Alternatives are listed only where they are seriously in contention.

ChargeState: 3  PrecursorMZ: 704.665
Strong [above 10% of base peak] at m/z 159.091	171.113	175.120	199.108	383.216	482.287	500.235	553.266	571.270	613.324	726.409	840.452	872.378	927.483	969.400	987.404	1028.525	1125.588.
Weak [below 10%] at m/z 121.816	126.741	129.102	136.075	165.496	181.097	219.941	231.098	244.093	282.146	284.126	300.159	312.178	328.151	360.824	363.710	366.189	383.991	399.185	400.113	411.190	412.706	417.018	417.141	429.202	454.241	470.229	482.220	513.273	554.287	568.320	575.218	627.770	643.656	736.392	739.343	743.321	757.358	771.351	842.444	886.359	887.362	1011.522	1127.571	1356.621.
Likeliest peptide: TPTEAAWDDPTSNIMVAHR, probability 0.98
Modifications: none
Molecular formula: C90H138N26O31S
Calculated mass: 2110.9742 Da
Bond coverage: 17 of 18
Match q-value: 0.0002
Protein match: Cystathionine beta-synthase (LOC113504890, A0A7E5WSQ6)
Location: 152-170
Species: Trichoplusia ni
Precursor neutral mass: 2110.973 Da
Order not fixed by the main ion series: T1-P2
Peak labels:
613.324  y5
987.404  b9
1125.588  y10
927.483  y8
726.409  y6
482.287  y4
840.452  y7
383.216  y3
171.113  a2
571.270  b6
199.108  b2
1028.525  y9
500.235  b5
175.120  y1
969.400  b9-H2O
872.378  b8
159.091  immonium W
553.266  b6-H2O
399.185  int(PTEA)
470.229  int(PTEAA)
312.178  y2
231.098  int(TE)
300.159  b3
757.358  b7
366.189  y3-NH3
328.151  int(PTE)
181.097  b2-H2O
429.202  b4
282.146  b3-H2O
554.287  y10-H2O++
771.351  y13++
417.141  int(WDD)
739.343  b7-H2O
482.220  b5-H2O
411.190  b4-H2O
363.710  y6++

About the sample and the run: Species listed for the study: Spodoptera frugiperda and Trichoplusia ni. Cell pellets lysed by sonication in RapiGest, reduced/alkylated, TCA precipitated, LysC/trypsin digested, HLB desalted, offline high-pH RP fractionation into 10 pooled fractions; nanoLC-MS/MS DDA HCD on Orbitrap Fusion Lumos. Experimental condition: strain: High Five; material: cells; extract: tryptic peptides, high pH reversed-phase prefractionated; method: MaxQuant Andromeda peak list, HCD FTMS. Proteins were subjected to digestion with trypsin. Peaks come from MaxQuant's processed lists, in which most multiply charged fragments are given as 1+.